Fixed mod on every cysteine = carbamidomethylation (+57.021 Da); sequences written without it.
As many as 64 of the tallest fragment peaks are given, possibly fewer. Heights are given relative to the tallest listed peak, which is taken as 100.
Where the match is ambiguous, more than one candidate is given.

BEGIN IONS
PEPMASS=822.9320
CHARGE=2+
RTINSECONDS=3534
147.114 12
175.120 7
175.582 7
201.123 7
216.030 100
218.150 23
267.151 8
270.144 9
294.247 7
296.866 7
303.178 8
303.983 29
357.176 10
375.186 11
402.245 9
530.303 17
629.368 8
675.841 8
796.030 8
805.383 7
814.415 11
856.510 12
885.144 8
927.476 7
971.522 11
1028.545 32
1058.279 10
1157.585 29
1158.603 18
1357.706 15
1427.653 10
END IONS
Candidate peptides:
- STVSLEGDNLVQVQR | very high, 99%
Modifications: none; Molecular formula: C68H117N21O26; Monoisotopic mass: 1643.8479 Da; Mass error: +1.0 ppm; Source protein: Brain-type fatty acid-binding protein (fabp7a, Q9I8N9); Protein positions: 83-97; Protein's organism: Danio rerio; Order not fixed by the main ion series: S1-V3, N9-L10
Fragment assignments: y_1 +R 175.120, y_2 +Q 303.178, y_3 +V 402.245, y_4 +Q 530.303, y_5 +V 629.368, y_7 +NL 856.510, y_8 +D 971.522, y_9 +G 1028.545, y_10 +E 1157.585, y_12 +SL 1357.706, b_4 375.186, b_3-H2O 270.144, b_4-H2O 357.176, p-NH3++ 814.415, internal TV 201.123

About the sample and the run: The biological source of the sample is Danio rerio. Sample details: material: photoreceptor outer segments (retina); genotype: bbs1 knockout; time: adult, 5 months; extract: sucrose gradient enriched outer segments. Digestion of the proteins employed trypsin. The spectra come from Q Exactive HF, and fragmentation was by HCD.